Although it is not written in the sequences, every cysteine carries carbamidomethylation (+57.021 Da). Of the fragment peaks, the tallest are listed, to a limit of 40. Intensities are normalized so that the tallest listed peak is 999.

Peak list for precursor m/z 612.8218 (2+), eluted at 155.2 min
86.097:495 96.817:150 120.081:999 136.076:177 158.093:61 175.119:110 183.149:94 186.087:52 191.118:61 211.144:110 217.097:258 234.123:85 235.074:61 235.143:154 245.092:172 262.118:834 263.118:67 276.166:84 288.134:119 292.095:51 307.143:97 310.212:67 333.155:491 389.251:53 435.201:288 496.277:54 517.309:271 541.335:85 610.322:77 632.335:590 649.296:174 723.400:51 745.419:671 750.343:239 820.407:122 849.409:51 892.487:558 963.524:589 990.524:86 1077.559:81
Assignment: FNAFIDQITR
Chance of being right: 99%
Molecular formula: C56H85N15O16
Calculated mass: 1223.6299 Da
Error: -0.7 ppm
Intensity explained: 70%
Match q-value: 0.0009
Observed mass: 1223.629 Da
Order not shown by the fragments: none
Labelled peaks:
86.097 495 imm. L/I
96.817 150 none
120.081 999 imm. F
136.076 177 none
158.093 61 y1-NH3
175.119 110 y1
183.149 94 none
186.087 52 int NA
191.118 61 none
211.144 110 none
217.097 258 none
234.123 85 a2
235.074 61 none
235.143 154 none
245.092 172 b2-NH3
262.118 834 b2
263.118 67 none
276.166 84 y2
288.134 119 none
292.095 51 none
307.143 97 none
310.212 67 none
333.155 491 b3
389.251 53 y3
435.201 288 none
496.277 54 none
517.309 271 y4
541.335 85 none
610.322 77 none
632.335 590 y5
649.296 174 none
723.400 51 none
745.419 671 y6
750.343 239 none
820.407 122 none
849.409 51 none
892.487 558 y7
963.524 589 y8
990.524 86 none
1077.559 81 y9

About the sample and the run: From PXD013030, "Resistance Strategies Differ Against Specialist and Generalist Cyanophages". Sample details: organism: Synechococcus; treatment: cyanophage infection. Proteins were digested with trypsin. The fragmentation method was HCD, and the measurements were made on Q Exactive.